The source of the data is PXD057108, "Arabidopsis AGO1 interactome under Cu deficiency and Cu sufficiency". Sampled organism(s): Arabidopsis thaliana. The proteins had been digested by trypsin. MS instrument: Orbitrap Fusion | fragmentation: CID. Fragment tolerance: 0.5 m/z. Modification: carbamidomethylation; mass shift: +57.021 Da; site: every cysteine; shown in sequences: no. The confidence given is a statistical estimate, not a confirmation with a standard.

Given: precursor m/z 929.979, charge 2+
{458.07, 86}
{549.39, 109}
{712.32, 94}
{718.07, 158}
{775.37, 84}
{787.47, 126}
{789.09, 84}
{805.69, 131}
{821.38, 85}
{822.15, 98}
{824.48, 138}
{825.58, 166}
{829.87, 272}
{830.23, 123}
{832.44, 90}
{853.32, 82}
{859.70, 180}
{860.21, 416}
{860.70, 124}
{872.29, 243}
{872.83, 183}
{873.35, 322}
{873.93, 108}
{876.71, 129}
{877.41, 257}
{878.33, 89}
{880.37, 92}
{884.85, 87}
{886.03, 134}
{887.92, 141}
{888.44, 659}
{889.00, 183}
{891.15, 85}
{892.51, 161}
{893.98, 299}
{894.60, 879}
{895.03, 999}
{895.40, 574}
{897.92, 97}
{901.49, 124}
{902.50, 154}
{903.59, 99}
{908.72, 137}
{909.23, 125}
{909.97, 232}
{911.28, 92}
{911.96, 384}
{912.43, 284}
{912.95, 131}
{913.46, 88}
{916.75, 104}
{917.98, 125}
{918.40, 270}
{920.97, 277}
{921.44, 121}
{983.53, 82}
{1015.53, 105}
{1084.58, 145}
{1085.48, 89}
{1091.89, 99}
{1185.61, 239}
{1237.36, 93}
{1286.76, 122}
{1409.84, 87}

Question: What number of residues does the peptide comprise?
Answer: Its length is 17 residues.

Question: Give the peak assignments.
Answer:
| m/z | ion |
|---|---|
| 873.35 | y16^2+ |
| 920.97 | precursor-18^2+ |
| 1185.61 | y11 |
| 825.58 | y7 |
| 902.50 | b9-17 |
| 1084.58 | y10 |
| 901.49 | b9-18 |
| 1286.76 | y12 |
| 549.39 | y5 |
| 903.59 | b9-17 isotope |
| 712.32 | y6 |
| 832.44 | b8 |
| 1085.48 | y10 isotope |
| 1409.84 | b13 |
| 775.37 | b7 |

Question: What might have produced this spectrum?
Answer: LSKEDTTGSDLYVGFVK (confidence 99%)

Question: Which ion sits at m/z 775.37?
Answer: Peak at m/z 775.37, assigned b7: the first 7 residues (LSKEDTT), charge 1+.

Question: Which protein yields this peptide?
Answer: Beta-amylase 3, chloroplastic (BAM3, O23553), residues 519 to 535; the same sequence is also encoded elsewhere (other genes: 1).

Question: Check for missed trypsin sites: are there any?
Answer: The sequence shows 1: after K3.

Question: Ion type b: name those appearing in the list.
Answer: b7, b8 and b13.